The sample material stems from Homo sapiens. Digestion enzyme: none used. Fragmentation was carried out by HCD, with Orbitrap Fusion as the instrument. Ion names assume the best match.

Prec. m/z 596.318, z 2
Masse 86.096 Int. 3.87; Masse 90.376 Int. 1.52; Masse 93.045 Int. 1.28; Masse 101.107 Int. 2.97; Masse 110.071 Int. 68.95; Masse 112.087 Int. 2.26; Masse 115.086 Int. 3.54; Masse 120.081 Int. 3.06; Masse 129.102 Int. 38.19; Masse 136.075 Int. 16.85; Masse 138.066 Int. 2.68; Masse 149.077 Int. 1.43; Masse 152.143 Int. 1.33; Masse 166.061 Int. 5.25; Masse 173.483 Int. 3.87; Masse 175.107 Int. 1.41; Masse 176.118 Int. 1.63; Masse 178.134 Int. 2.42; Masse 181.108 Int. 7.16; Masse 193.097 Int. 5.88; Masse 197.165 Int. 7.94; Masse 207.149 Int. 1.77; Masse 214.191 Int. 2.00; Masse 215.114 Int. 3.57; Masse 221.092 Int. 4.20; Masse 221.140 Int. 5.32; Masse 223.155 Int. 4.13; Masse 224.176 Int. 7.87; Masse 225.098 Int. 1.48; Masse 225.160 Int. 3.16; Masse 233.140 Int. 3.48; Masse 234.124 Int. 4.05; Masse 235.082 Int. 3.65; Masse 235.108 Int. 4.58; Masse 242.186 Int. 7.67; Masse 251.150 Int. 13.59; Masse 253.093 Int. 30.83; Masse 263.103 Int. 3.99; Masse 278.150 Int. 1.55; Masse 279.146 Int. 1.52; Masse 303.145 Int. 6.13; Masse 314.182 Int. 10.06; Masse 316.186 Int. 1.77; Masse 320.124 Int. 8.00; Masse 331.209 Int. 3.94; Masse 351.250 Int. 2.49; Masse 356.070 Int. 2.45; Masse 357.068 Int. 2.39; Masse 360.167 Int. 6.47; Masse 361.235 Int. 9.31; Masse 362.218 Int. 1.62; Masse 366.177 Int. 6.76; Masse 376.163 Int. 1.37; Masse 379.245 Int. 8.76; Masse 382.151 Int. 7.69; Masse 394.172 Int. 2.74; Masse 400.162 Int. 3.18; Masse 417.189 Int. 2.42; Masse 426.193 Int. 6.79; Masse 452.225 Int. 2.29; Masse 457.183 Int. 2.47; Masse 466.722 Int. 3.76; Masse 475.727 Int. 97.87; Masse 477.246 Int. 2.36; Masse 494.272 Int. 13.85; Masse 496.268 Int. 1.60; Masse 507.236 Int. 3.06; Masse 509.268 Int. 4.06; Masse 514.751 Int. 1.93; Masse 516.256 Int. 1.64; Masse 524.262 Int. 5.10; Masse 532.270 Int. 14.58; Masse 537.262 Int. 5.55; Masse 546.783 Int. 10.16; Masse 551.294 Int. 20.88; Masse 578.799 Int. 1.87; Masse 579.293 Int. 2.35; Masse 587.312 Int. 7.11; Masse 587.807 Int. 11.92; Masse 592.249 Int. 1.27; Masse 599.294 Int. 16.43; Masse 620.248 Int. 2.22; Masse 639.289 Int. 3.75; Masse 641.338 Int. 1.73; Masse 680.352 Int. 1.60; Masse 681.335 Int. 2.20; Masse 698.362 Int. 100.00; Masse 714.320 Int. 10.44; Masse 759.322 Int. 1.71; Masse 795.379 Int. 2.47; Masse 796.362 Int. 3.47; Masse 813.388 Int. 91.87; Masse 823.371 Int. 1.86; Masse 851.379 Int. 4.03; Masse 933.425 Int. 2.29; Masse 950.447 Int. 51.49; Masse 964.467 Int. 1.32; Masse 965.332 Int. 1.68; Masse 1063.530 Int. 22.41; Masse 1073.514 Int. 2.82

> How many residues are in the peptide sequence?
10 amino acid residues.

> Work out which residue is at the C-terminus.
V, that is, valine.

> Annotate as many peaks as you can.
imm. L/I 86.096; a1 101.107; imm. H 110.071; imm. R-NH3 112.087; imm. F 120.081; imm. Y 136.075; y2 175.107; int GY-CO 193.097; a2 214.191; int GY 221.092; int LH-CO 223.155; b2-H2O 224.176; int HD-CO 225.098; b2-NH3 225.160; int DF-CO 235.108; b2 242.186; int LH 251.150; int HD 253.093; int DF 263.103; y3-NH3 314.182; int DFG 320.124; y3 331.209; a3 351.250; b3-H2O 361.235; b3-NH3 362.218; int LHD 366.177; b3 379.245; int HDF 400.162; int HDFG 457.183; y8-H2O^2 466.722; y8^2 475.727; b4-NH3 477.246; b4 494.272; b8^2 509.268; int FGYR 524.262; y9^2 532.270; y5 551.294; parent-H2O^2 587.312; parent-NH3^2 587.807; b5 641.338; b6-H2O 680.352; b6-NH3 681.335; b6 698.362; y7-H2O 795.379; y7-NH3 796.362; y7 813.388; y8-NH3 933.425; y8 950.447; y9 1063.530

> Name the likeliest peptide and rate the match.
KLHDFGYRGV
Posterior probability: 99%

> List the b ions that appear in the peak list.
b2, b3, b4, b5, b6 and b8.